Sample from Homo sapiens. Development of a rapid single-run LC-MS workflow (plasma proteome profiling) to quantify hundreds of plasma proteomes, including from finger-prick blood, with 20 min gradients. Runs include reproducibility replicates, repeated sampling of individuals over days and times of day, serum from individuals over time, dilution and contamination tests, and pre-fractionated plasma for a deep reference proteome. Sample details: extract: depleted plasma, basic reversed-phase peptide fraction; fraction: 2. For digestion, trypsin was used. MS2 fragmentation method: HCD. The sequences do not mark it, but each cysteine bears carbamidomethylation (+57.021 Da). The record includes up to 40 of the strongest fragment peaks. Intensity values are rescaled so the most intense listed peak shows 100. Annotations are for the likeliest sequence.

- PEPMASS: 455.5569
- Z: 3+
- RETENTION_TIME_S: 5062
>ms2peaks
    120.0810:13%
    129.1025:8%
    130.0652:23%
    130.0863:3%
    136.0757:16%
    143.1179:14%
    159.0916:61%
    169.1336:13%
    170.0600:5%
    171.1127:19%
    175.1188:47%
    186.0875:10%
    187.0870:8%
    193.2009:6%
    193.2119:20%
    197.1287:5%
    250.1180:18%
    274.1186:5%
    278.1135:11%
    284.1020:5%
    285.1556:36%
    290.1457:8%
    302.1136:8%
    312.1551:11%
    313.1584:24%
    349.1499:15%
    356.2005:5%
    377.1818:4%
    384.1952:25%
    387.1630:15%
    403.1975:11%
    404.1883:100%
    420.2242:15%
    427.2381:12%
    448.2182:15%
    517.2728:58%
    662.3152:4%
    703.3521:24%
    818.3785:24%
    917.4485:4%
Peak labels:
  175.1188 y1 +R
  290.1457 y2 +D
  404.1883 y3 +N
  517.2728 y4 +I
  703.3521 y5 +W
  818.3785 y6 +D
  917.4485 y7 +V
  171.1127 b2 +VA
  285.1556 b3 +N
  448.2182 b4 +Y
  662.3152 b6 +VD
  387.1630 y3-NH3
  143.1179 a2
  420.2242 a4
  186.0875 internal AN
  250.1180 internal NY-CO
  274.1186 internal DW-CO
  278.1135 internal NY
  302.1136 internal DW
  349.1499 internal ANY
  377.1818 internal NYV
  136.0757 Y immonium
  159.0916 W immonium
Candidates, best first:
#1 VANYVDWINDR (confidence 0.99)
Elemental formula: C61H89N17O19 | Monoisotopic mass: 1363.6521 Da | Error: -2.3 ppm | Explained intensity: 73% | Source protein: Hepatocyte growth factor activator serine protease (HGFAC, Q04756) | Location: 634-644 | Taxon: Homo sapiens